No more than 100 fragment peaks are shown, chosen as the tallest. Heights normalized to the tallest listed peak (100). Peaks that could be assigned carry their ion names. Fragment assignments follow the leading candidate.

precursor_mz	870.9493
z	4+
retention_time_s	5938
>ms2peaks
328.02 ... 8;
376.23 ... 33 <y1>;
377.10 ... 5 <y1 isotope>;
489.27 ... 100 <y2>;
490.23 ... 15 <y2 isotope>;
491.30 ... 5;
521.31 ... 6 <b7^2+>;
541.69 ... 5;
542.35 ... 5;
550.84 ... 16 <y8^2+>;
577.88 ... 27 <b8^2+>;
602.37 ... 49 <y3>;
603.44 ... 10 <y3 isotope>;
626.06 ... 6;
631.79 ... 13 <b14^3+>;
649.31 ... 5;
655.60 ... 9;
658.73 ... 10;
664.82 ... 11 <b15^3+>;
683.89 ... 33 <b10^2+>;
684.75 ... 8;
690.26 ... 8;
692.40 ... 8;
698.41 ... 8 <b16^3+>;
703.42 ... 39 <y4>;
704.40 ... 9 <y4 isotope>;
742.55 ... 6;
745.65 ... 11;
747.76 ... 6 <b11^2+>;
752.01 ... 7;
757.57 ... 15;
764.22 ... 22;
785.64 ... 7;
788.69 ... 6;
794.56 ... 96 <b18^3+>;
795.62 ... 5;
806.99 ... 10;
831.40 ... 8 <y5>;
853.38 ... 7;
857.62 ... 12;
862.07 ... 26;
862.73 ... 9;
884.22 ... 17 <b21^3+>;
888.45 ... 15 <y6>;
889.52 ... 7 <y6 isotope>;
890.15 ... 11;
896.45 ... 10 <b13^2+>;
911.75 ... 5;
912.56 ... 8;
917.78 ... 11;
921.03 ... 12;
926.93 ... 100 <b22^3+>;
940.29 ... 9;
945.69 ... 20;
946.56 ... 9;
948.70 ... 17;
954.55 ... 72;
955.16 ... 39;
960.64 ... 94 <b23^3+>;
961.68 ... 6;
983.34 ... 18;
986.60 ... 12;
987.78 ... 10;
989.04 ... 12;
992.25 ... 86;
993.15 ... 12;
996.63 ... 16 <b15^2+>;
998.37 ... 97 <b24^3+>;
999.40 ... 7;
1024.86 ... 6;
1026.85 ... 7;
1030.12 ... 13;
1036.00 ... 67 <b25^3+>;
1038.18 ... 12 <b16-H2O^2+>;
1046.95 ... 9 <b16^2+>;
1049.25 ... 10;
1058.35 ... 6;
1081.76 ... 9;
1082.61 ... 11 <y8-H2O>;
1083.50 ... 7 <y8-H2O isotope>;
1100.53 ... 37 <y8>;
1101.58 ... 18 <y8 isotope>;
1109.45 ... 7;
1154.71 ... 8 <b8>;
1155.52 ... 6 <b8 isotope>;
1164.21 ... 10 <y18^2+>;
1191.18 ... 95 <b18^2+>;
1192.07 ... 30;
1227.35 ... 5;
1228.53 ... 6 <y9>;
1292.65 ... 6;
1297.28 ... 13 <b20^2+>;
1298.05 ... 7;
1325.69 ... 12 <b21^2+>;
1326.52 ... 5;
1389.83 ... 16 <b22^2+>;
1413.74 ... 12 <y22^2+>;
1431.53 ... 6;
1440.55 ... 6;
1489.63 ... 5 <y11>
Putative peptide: [+229.1629]-RPGDVWTLPDQC[+57.0215]HTVTC[+57.0215]QPDGQTLLK[+229.1629] (0.99)
Modifications: a TMT 6/10/11-plex tag on the N-terminus, carbamidomethylation on C12, carbamidomethylation on C17 and a TMT 6/10/11-plex tag on K26
Elemental formula: C145[13C]8H244N40[15N]2O46S2
Calculated mass: 3479.7695 Da
Mass error: -0.4 ppm
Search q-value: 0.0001
Measured neutral mass: 3479.768 Da
Stretches of unproven order: R1-D4, V5-T7, P9-D10, C12-H13, P19-D20

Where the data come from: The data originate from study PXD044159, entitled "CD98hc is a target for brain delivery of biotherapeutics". The sample was taken from Homo sapiens. The study engineers an Fc-based transport vehicle binding CD98hc (SLC3A2) to carry antibodies across the blood-brain barrier, and characterises its kinetics and biodistribution in knock-in mice and cynomolgus monkeys. These runs are TMT-multiplexed proteomics of isolated brain vessels (capillaries), likely used to profile membrane transporter targets such as CD98hc at the blood-brain barrier. The runs are two TMT sets, each split into 8 high-pH fractions. Proteins were cut into peptides with trypsin. Fragmentation by CID; spectra measured on Orbitrap Fusion. Fragments were measured at unit resolution, so match them within 0.5 m/z.